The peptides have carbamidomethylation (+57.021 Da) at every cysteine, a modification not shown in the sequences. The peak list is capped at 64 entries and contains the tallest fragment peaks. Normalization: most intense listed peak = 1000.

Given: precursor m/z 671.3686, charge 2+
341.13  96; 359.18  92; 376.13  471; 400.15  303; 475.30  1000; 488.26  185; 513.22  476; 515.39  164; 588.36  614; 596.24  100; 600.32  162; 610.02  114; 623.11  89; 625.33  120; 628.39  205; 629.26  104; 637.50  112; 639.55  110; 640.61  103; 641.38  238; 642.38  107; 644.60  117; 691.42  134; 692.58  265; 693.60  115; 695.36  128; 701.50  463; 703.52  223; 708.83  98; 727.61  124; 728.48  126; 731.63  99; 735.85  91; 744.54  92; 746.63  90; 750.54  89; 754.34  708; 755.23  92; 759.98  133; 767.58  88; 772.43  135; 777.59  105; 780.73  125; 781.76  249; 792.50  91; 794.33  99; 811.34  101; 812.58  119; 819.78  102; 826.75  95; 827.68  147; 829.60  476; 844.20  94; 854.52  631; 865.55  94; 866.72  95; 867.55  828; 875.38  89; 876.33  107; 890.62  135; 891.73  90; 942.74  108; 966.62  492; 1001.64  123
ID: [+27.9949]-IEELQLIVNDK, 90%
Modified residues: formylation on the N-terminus
Calculated monoisotopic mass: 1340.7187 Da
Backbone bonds with an ion: 6 of 10
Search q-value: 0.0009
Measured neutral mass: 1340.723 Da
Residues whose order the peaks leave open: I1-E3, N9-K11
Peak labels: y3-NH3+ at 359.18; y3+ at 376.13; b3+ at 400.15; y4+ at 475.30; b4+ at 513.22; y5+ at 588.36; b5+ at 641.38; b5+ M+1 at 642.38; y6+ at 701.50; b6+ at 754.34; b6+ M+1 at 755.23; y7+ at 829.60; b7+ at 867.55; y8+ at 942.74; b8+ at 966.62

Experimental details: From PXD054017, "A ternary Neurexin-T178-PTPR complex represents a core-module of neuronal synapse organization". Organisms in this study: Mus musculus and Rattus norvegicus. Experimental condition: material: brain membrane fraction; treatment: affinity purification with anti-NRX1-3; method: Orbitrap Elite, CID top10. The proteins had been digested by trypsin. The fragmentation method was CID. Fragment tolerance: 0.5 m/z.